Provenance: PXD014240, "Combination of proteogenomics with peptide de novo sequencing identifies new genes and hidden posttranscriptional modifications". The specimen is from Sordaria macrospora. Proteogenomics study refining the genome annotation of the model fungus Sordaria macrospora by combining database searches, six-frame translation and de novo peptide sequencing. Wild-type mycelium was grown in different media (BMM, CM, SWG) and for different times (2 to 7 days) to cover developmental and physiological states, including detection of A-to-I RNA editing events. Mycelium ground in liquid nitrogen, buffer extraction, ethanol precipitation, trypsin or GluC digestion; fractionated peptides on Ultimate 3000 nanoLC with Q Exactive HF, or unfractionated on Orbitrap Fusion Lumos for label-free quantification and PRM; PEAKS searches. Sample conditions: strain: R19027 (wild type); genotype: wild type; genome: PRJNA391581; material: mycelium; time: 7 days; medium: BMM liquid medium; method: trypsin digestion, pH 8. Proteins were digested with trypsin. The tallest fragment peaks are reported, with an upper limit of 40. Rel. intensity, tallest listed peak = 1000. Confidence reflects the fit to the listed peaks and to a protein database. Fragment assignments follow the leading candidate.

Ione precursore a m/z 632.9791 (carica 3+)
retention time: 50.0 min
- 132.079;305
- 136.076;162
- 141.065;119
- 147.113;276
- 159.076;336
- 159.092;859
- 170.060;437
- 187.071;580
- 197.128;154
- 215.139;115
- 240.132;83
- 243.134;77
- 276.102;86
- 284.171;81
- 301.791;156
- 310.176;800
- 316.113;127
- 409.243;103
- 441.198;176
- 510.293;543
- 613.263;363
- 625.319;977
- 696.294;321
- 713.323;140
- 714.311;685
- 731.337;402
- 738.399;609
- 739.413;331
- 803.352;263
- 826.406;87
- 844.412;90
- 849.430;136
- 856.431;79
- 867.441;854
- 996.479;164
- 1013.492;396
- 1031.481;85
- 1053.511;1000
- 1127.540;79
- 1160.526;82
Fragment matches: immonium Y = 136.076, y1 = 147.113, internal GE-28 = 159.076, immonium W = 159.092, internal GE = 187.071, internal TI-18 = 197.128, internal TI = 215.139, internal EI = 243.134, y2 = 310.176, internal GEE = 316.113, y3 = 409.243, y4 = 510.293, b5-17 = 613.263, y5 = 625.319, b6-18 = 713.323, b6-17 = 714.311, b6 = 731.337, y6 = 738.399, b7-18 = 826.406, b7 = 844.412, y7-18 = 849.430, y7 = 867.441, y8 = 996.479, y9 = 1053.511
Candidate: WGEKETIGEEIDTVYK 0.99
Modifications: none
Chemical formula: C85H129N19O30
Monoisotopic mass: 1895.9153 Da
Precursor error: +0.1 ppm
Bond coverage: 10 of 15
Taxon: Sordaria macrospora
Precursor neutral mass: 1895.915 Da